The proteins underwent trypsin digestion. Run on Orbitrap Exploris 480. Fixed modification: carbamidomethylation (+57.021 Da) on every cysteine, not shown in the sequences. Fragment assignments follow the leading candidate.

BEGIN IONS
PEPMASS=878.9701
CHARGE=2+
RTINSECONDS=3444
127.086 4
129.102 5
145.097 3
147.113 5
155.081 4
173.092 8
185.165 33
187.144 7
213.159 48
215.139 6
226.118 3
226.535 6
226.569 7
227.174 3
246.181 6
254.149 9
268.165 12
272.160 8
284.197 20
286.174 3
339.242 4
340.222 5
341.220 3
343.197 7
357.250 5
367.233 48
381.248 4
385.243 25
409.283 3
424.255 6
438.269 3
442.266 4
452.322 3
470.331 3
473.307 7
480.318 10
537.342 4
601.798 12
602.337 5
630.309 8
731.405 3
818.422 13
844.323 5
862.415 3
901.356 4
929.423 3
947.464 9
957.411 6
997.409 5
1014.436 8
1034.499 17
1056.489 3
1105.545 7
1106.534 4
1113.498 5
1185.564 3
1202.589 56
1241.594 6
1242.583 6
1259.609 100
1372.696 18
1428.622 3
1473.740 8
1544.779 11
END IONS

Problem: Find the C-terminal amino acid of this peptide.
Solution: Lysine, i.e. K.

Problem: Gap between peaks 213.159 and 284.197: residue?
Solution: gap=71.038; residue=alanine (A); residue mass=71.037

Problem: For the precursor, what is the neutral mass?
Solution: 1755.926 Da, i.e. (m/z − 1.00728) × 2.

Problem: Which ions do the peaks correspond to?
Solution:
y1+ +K	147.113
y2+ +V	246.181
y4+ +NI	473.307
y7+ +SEE	818.422
y8+ +E	947.464
y9+ +S	1034.499
y10+ +A	1105.545
y11+ +P	1202.589
y11++	601.798
y12+ +G	1259.609
y12++	630.309
y13+ +I	1372.696
y14+ +T	1473.740
y15+ +A	1544.779
b2+ +IV	213.159
b3+ +A	284.197
b4+ +T	385.243
y1-H2O+	129.102
y11-NH3+	1185.564
y12-H2O+	1241.594
y12-NH3+	1242.583
b4-H2O+	367.233
b5-H2O+	480.318
b6-H2O+	537.342
a2+	185.165
a4+	357.250
int(GP-CO)	127.086
int(AT-CO)	145.097
int(GP)	155.081
int(AT)	173.092
int(TI-CO)	187.144
int(TI)	215.139
int(GPA)	226.118
int(VAT-H2O)	254.149
int(IGP)	268.165
int(VAT)	272.160
int(ATI)	286.174
int(ATIG)	343.197

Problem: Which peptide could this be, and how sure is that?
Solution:
- IVATIGPASESEENIVK | confident